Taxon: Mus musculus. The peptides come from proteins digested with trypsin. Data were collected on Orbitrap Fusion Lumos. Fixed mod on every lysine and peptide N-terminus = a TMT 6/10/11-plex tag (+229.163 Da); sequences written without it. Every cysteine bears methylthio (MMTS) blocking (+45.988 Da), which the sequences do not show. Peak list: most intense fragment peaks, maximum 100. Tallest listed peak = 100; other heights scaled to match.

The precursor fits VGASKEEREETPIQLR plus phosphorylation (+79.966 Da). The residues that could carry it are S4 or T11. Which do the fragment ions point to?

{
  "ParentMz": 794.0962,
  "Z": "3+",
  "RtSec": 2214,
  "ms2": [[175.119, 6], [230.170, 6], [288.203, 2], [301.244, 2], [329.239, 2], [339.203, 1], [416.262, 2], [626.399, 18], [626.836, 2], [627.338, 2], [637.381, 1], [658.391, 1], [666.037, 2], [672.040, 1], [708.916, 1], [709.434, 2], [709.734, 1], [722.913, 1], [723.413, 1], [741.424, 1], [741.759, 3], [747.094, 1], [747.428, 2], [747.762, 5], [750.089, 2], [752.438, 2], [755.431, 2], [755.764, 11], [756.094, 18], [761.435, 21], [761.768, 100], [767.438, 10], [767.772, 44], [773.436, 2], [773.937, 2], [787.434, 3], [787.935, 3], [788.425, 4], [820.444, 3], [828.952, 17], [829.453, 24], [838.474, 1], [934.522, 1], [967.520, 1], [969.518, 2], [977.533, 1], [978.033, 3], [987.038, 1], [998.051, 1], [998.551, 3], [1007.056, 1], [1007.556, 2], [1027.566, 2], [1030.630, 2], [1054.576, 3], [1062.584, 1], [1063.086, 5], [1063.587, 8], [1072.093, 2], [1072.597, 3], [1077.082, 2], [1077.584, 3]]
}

T11 accounts for b8++ at 658.391, b10++ at 787.434 and b6 at 1030.630, which S4 cannot do. The site is T11: VGASKEEREET(ph)PIQLR.

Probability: 0.99
Peak assignments: y1 (175.12), whole tag (230.17), y2 (288.20), a1 (301.24), b1 (329.24), int. PIQ (339.20), y3 (416.26), y5 (626.40), y10-H3PO4++ (626.84), y10-H3PO4++ isotope (627.34), b8++ (658.39), y6-H3PO4 (709.43), b9++ (722.91), b9++ isotope (723.41), precursor-H3PO4+++ (761.44), b10++ (787.43), b10++ isotope (787.94), precursor-NH3+++ (788.43), b11-H3PO4++ (828.95), b11-H3PO4++ isotope (829.45), y7-H3PO4 (838.47), y8-H3PO4 (967.52), y15-H3PO4++ (977.53), b14-H3PO4++ (998.05), b14-H3PO4++ isotope (998.55), b6 (1030.63)